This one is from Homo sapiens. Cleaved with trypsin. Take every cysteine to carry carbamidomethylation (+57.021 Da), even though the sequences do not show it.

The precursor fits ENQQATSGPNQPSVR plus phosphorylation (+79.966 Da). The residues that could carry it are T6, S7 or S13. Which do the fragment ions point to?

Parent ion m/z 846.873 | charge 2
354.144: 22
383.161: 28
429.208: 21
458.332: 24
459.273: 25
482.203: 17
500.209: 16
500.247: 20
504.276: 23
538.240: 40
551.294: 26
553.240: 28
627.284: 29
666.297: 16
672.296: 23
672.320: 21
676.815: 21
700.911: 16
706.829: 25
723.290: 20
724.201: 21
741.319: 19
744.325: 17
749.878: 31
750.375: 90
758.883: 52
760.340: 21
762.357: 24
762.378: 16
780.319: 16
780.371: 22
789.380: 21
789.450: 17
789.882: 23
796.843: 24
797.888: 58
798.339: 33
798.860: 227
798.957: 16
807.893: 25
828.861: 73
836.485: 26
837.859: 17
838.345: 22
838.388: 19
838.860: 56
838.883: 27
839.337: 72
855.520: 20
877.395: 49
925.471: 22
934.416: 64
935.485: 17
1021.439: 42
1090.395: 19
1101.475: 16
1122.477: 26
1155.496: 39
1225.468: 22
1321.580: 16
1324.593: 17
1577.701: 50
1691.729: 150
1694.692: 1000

Modified at S13: ENQQATSGPNQPS[Phospho]VR. Take y4 at 538.240, y7 at 877.395 and y8 at 934.416: this evidence fits S13 and not S7. The site that agrees with y7 at 877.395, y8 at 934.416 and y9 at 1021.439 is S13 and not T6.

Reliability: confident, 99%
Annotated peaks:
y8	934.416
precursor-H3PO4(2+)	797.888
y7	877.395
y9	1021.439
y4	538.240
b11	1155.496
b8-H2O	798.339
b5-H2O	553.240
y10	1122.477
b6	672.296
b3-H2O	354.144
precursor-NH3(2+)	838.345
b7-H2O	741.319
precursor-H2O(2+)	837.859
b4-H2O	482.203
y12	1321.580
b4	500.209
y5	666.297